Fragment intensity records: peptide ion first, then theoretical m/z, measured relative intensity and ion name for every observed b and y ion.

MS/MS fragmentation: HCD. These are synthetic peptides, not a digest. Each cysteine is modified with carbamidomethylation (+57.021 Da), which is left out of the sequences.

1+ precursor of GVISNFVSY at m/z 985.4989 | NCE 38
- 618.32  640 "b_6"
- 471.26  308 "b_5"
- 368.18  64 "y_3"
- 357.21  526 "b_4"
- 270.18  999 "b_3"
- 269.11  889 "y_2"
- 182.08  437 "y_1"
- 157.10  849 "b_2"

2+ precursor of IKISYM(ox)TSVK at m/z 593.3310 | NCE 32
- 1072.57  40 "y_9"
- 1039.55  16 "b_9"
- 944.48  999 "y_8"
- 940.48  13 "b_8"
- 853.45  16 "b_7"
- 831.39  678 "y_7"
- 744.36  91 "y_6"
- 581.30  58 "y_5"
- 536.79  454 "y_9²⁺"
- 520.28  64 "b_9²⁺"
- 442.30  15 "b_4"
- 434.26  71 "y_4"
- 355.27  189 "b_3"
- 333.21  62 "y_3"
- 246.18  31 "y_2"
- 242.19  421 "b_2"
- 147.11  118 "y_1"

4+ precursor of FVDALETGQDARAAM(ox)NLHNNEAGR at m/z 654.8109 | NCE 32
- 1093.01  61 "b_20²⁺"
- 1092.51  89 "y_20²⁺"
- 1035.99  545 "b_19²⁺"
- 1035.97  545 "y_19²⁺"
- 1024.49  56 "y_9"
- 971.45  826 "y_18²⁺"
- 920.93  595 "y_17²⁺"
- 910.45  69 "y_8"
- 910.44  69 "b_17²⁺"
- 892.42  90 "y_16²⁺"
- 828.39  163 "y_15²⁺"
- 823.72  83 "y_23³⁺"
- 797.36  513 "y_7"
- 790.70  999 "y_22³⁺"
- 770.87  263 "y_14²⁺"
- 752.36  317 "y_21³⁺"
- 735.35  67 "y_13²⁺"
- 729.01  790 "b_20³⁺"
- 728.68  895 "y_20³⁺"
- 723.35  175 "b_14²⁺"
- 690.99  979 "b_19³⁺"
- 690.98  979 "y_19³⁺"
- 660.31  511 "y_6"
- 647.97  701 "y_18³⁺"
- 614.29  266 "y_17³⁺"
- 595.28  40 "y_16³⁺"
- 586.27  38 "y_10²⁺"
- 546.26  189 "y_5"
- 514.25  170 "y_14³⁺"
- 512.75  22 "y_9²⁺"
- 455.73  79 "y_8²⁺"
- 433.21  242 "b_4"
- 432.22  51 "y_4"
- 399.19  281 "y_7²⁺"
- 362.17  754 "b_3"
- 342.17  20 "y_9³⁺"
- 303.18  192 "y_3"
- 247.14  732 "b_2"
- 232.14  23 "y_2"
- 175.12  87 "y_1"

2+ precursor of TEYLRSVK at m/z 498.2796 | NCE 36
- 894.50  189 "y_7"
- 849.45  46 "b_7"
- 765.46  999 "y_6"
- 750.38  116 "b_6"
- 663.35  61 "b_5"
- 602.40  293 "y_5"
- 489.31  99 "y_4"
- 447.76  60 "y_7²⁺"
- 394.16  39 "b_3"
- 383.23  110 "y_6²⁺"
- 375.69  7 "b_6²⁺"
- 333.21  47 "y_3"
- 332.18  4 "b_5²⁺"
- 246.18  17 "y_2"
- 231.10  373 "b_2"
- 147.11  170 "y_1"